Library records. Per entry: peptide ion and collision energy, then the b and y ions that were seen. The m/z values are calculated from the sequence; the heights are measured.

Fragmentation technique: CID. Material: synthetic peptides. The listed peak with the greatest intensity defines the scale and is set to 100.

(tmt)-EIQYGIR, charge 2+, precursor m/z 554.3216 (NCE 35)
933.524	65.0 [b6]
820.440	100.0 [b5]
763.419	37.0 [b4]
749.430	53.0 [y6]
636.346	15.0 [y5]
600.355	71.0 [b3]
508.288	16.0 [y4]
472.297	22.0 [b2]
359.213	44.0 [b1]
345.224	9.0 [y3]
288.203	4.0 [y2]
175.119	25.0 [y1]

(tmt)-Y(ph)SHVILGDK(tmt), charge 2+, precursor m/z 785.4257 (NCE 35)
1194.576	81.0 [b8]
1097.652	14.0 [y8]
1079.549	9.0 [b7]
1022.527	29.0 [b6]
1010.620	9.0 [y7]
909.443	33.0 [b5]
873.561	15.0 [y6]
796.359	21.0 [b4]
774.492	35.0 [y5]
697.291	25.0 [b3]
661.408	39.0 [y4]
597.792	2.0 [b8^2]
560.232	8.0 [b2]
549.329	12.0 [y8^2]
548.324	41.0 [y3]
540.278	2.0 [b7^2]
505.813	2.0 [y7^2]
491.303	9.0 [y2]
473.200	16.0 [b1]
376.276	100.0 [y1]
331.208	2.0 [y4^2]

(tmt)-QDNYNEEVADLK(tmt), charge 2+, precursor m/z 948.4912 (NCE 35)
1538.754	17.0 [y11]
1520.707	19.0 [b11]
1423.727	31.0 [y10]
1407.623	100.0 [b10]
1309.684	7.0 [y9]
1292.596	14.0 [b9]
1221.558	20.0 [b8]
1146.620	10.0 [y8]
1122.490	17.0 [b7]
1032.578	7.0 [y7]
993.448	17.0 [b6]
903.535	14.0 [y6]
864.405	9.0 [b5]
774.492	13.0 [y5]
750.362	8.0 [b4]
675.424	19.0 [y4]
655.346	3.0 [y9^2]
604.387	12.0 [y3]
587.299	10.0 [b3]
489.360	93.0 [y2]
473.256	36.0 [b2]
376.276	18.0 [y1]
358.229	8.0 [b1]

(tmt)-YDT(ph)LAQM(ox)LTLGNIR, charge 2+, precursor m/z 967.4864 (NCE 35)
1426.712	4.0 [y12]
1362.621	2.0 [b9]
1261.574	2.0 [b8]
1245.698	11.0 [y11]
1148.490	1.0 [b7]
1132.614	7.0 [y10]
1061.577	4.0 [y9]
1001.454	3.0 [b6]
933.519	4.0 [y8]
873.396	100.0 [b5]
802.359	6.0 [b4]
786.483	3.0 [y7]
771.373	2.0 [y13^2]
689.274	2.0 [b3]
673.399	3.0 [y6]
572.352	3.0 [y5]
508.260	10.0 [b2]
459.267	4.0 [y4]
402.246	1.0 [y3]
393.234	2.0 [b1]

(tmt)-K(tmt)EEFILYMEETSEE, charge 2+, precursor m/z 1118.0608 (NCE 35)
1770.939	7.0 [b10]
1641.896	11.0 [b9]
1512.854	16.0 [b8]
1381.813	34.0 [b7]
1218.750	44.0 [b6]
1105.666	17.0 [b5]
1044.534	28.0 [b13^2]
1017.372	4.0 [y8]
992.582	18.0 [b4]
980.013	15.0 [b12^2]
936.497	55.0 [b11^2]
885.973	100.0 [b10^2]
854.308	3.0 [y7]
845.513	12.0 [b3]
821.452	73.0 [b9^2]
756.930	22.0 [b8^2]
723.268	2.0 [y6]
716.471	7.0 [b2]
691.410	64.0 [b7^2]
594.225	1.0 [y5]
587.428	6.0 [b1]
465.183	2.0 [y4]

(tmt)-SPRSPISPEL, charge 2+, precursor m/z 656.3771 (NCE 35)
1180.652	1.0 [b9]
995.552	23.0 [y9]
954.557	21.0 [b7]
867.525	12.0 [b6]
742.398	3.0 [y7]
590.830	100.0 [b9^2]
570.356	7.0 [b3]
526.309	7.0 [b8^2]
477.782	20.0 [b7^2]
445.229	9.0 [y4]
434.266	8.0 [b6^2]
377.724	1.0 [b5^2]
358.197	20.0 [y3]
317.202	10.0 [b1]

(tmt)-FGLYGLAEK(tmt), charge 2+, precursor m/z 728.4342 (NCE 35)
1080.593	87.0 [b8]
1079.630	74.0 [y8]
1022.608	19.0 [y7]
951.550	35.0 [b7]
909.524	100.0 [y6]
880.513	49.0 [b6]
767.429	45.0 [b5]
746.461	95.0 [y5]
710.407	82.0 [b4]
689.440	27.0 [y4]
576.355	75.0 [y3]
547.344	87.0 [b3]
540.319	1.0 [y8^2]
505.318	33.0 [y2]
434.260	49.0 [b2]
377.239	41.0 [b1]
376.276	63.0 [y1]

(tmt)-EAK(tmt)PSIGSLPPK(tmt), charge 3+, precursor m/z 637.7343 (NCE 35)
1341.814	7.0 [b9]
1228.730	2.0 [b8]
1124.688	5.0 [y9]
940.603	2.0 [y7]
827.519	13.0 [y6]
787.508	5.0 [b3]
776.995	10.0 [y11^2]
770.497	4.0 [y5]
768.464	1.0 [b11^2]
741.476	3.0 [y10^2]
719.937	5.0 [b10^2]
683.465	6.0 [y4]
671.411	100.0 [b9^2]
614.869	77.0 [b8^2]
571.353	42.0 [b7^2]
570.381	85.0 [y3]
562.847	1.0 [y9^2]
542.842	21.0 [b6^2]
486.300	14.0 [b5^2]
473.328	23.0 [y2]
442.784	1.0 [b4^2]
430.250	2.0 [b2]
414.263	2.0 [y6^2]
394.258	13.0 [b3^2]
376.276	39.0 [y1]
359.213	6.0 [b1]
285.694	10.0 [y3^2]
237.168	1.0 [y2^2]

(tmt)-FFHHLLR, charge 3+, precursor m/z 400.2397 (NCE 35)
661.366	60.0 [b3]
538.346	32.0 [y4]
524.307	24.0 [b2]
512.800	6.0 [b6^2]
456.258	9.0 [b5^2]
411.740	1.0 [y6^2]
377.239	7.0 [b1]
338.206	6.0 [y5^2]
331.187	12.0 [b3^2]
288.203	16.0 [y2]
269.677	100.0 [y4^2]
175.119	13.0 [y1]

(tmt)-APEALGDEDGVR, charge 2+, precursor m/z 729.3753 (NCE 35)
1283.632	13.0 [b11]
1184.563	7.0 [b10]
1157.543	98.0 [y11]
1127.542	100.0 [b9]
1060.491	2.0 [y10]
1012.515	18.0 [b8]
931.448	28.0 [y9]
883.472	75.0 [b7]
860.411	7.0 [y8]
768.445	5.0 [b6]
747.327	13.0 [y7]
711.424	21.0 [b5]
690.305	3.0 [y6]
598.340	15.0 [b4]
579.275	8.0 [y11^2]
575.278	78.0 [y5]
527.303	28.0 [b3]
446.236	17.0 [y4]
430.709	2.0 [y8^2]
331.209	90.0 [y3]
301.207	44.0 [b1]
274.187	2.0 [y2]

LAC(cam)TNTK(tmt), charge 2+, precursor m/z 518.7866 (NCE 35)
852.445	6.0 [y5]
692.414	26.0 [y4]
661.297	6.0 [b6]
591.366	26.0 [y3]
560.250	11.0 [b5]
477.323	32.0 [y2]
462.245	10.0 [y6^2]
446.207	10.0 [b4]
426.726	100.0 [y5^2]
376.276	32.0 [y1]
345.159	17.0 [b3]
185.128	2.0 [b2]